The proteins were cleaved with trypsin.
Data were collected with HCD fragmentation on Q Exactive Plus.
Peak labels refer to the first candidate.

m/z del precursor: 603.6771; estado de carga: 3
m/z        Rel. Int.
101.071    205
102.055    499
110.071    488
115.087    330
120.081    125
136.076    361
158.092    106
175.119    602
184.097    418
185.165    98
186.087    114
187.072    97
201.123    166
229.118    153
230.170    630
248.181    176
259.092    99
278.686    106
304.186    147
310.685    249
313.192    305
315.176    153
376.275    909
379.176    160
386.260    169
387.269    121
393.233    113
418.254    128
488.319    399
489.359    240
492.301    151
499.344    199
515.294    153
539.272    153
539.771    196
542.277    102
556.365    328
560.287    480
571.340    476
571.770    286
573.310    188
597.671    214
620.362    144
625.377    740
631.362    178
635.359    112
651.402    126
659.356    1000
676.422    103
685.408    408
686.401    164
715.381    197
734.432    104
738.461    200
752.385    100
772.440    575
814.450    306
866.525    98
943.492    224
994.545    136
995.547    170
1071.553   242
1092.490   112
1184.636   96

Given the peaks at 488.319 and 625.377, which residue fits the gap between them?
The step is 137.058; histidine (H) has residue mass 137.059 and matches it.

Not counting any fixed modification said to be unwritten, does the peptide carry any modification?
Yes. To be listed: a TMT 6/10/11-plex tag on the N-terminus.

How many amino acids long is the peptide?
14 residues.

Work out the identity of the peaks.
mz,ion
175.12,y1+ +R
387.27,y3+ +IV
488.32,y4+ +T
625.38,y5+ +H
313.19,y5++
738.46,y6+ +I
866.53,y7+ +Q
386.26,b2+ +[TMT6plex]-GV
499.34,b3+ +L
556.37,b4+ +G
685.41,b5+ +E
814.45,b6+ +E
943.49,b7+ +E
1071.55,b8+ +Q
1184.64,b9+ +I
158.09,y1-NH3+
304.19,y5-H2O++
597.67,parent-H2O+++
101.07,imm(Q)
102.06,imm(E)
110.07,imm(H)
230.17,cleaved tag

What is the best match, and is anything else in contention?
#1 [TMT6plex]-GVLGEEEQIHTIVR: confident